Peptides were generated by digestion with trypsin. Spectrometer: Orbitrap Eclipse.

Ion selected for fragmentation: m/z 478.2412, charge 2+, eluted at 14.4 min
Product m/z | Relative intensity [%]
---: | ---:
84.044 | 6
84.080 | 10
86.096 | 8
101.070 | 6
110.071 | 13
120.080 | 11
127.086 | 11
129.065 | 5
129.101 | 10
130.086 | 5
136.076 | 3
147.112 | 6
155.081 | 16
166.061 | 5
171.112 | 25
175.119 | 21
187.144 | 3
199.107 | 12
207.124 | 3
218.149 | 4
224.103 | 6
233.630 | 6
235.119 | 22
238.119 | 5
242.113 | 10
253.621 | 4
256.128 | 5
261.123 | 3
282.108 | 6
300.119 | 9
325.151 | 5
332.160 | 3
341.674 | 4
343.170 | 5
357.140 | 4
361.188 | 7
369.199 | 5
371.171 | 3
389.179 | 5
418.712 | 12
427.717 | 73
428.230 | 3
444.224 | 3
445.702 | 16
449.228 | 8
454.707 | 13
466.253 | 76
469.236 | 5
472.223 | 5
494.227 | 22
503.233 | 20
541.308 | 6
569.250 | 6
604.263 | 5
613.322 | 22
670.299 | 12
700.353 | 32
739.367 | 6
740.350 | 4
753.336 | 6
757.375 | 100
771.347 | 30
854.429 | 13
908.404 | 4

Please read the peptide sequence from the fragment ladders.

The precursor is at m/z 478.2412, its charge is 2+, and its neutral mass is 954.468 Da.

y series, reading in from the C-terminus, initial value water plus a proton (19.018):
y1 175.119: +156.101 = R
y3 369.199: +194.080 = a gap that may be G + H (this step gives no order)
y4 466.253: +97.054 = P
y5 613.322: +147.069 = F
y6 700.353: +87.031 = S
y7 757.375: +57.022 = G
y8 854.429: +97.054 = P
From the last y ion to the whole peptide (MH+): 101.05 = T

Reading the b ions from the N-terminus, with a proton (1.007) as the start:
b2 199.107: +198.100 = a gap that may be P + T (this step gives no order)
b3 256.128: +57.021 = G

What the steps support is TPGSFP(194.080 Da)R; they leave the rest open.

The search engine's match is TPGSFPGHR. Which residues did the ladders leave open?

194.080 = GH (calculated 194.080)
The peptide's calculated mass is 954.467 Da.

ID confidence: 99%
Assigned peaks:
110.071 immonium H
120.080 immonium F
127.086 int PG-28
155.081 int PG
171.112 a2
175.119 y1
199.107 b2
224.103 int PGS-18
233.630 y4(2+)
238.119 b3-18
242.113 int PGS
256.128 b3
325.151 b4-18
332.160 int SFP
341.674 y6-18(2+)
369.199 y3
389.179 int PGSF
418.712 y8-18(2+)
427.717 y8(2+)
449.228 y4-17
466.253 y4
469.236 precursor-18(2+)
472.223 b5-18
613.322 y5
700.353 y6
739.367 y7-18
740.350 y7-17
757.375 y7
854.429 y8